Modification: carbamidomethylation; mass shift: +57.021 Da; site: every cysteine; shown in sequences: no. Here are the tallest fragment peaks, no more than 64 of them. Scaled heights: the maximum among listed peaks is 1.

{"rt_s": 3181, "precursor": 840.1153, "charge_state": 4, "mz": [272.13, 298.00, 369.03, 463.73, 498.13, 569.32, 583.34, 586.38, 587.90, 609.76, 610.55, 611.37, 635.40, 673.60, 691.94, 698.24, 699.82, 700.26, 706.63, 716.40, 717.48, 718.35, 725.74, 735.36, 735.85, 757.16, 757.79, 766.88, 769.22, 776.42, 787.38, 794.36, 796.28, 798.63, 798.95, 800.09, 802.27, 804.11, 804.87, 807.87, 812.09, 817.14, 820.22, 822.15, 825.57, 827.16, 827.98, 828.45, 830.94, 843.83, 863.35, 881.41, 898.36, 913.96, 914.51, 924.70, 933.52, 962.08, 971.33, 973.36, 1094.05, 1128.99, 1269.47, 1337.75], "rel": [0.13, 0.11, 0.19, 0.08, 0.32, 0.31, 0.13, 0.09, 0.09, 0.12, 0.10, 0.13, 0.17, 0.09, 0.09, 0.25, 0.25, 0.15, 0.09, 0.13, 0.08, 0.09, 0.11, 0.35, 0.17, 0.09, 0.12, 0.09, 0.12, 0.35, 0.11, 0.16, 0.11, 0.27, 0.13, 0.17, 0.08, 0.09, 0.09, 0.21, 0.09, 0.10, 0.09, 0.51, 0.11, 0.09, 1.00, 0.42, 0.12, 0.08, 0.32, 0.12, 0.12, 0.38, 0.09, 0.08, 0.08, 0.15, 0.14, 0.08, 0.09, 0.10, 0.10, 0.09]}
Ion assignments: y2 +PR at 272.13; y8^2 at 463.73; y13^2 at 699.82; y14^2 +A at 735.36; y16^2 +GQ at 827.98; y17^2 +A at 863.35; y18^2 +T at 913.96; y27^3 at 924.70; b7 at 716.40; b8 +A at 787.38; b10 +EG at 973.36; b16^2 at 817.14; y7-18 at 794.36; b3-18 at 298.00; b5-18 at 498.13; b6-18 at 569.32; b7-18 at 698.24; b8-18 at 769.22; b9-18 at 898.36; b16-18^2 at 807.87; y12^2 or b13-18^2 at 635.40; y12 or b13-18 at 1269.47
Suggested sequence: EADAEAEAEGKADDETAGQAENATGNGEPKEPR [99%]
Formula: C133H209N41O61
Mass error: -5.7 ppm
Intensity explained: 46%
Cleavages seen: 11 of 32
Protein: CSD domain-containing protein (AB1Y20_000256, A0AB34K7L4)
Residues: 96-128
Measured neutral mass: 3356.432 Da

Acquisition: In terms of species, the sample is from Prymnesium parvum. Recorded for this sample: strain: 12B1; material: lyophilized cell pellet; extract: tryptic peptides (urea/SDS lysate). Cleaved with trypsin. MS2 spectra: CID, acquired on Orbitrap Fusion. The fragment scans are low resolution (about ±0.5 m/z).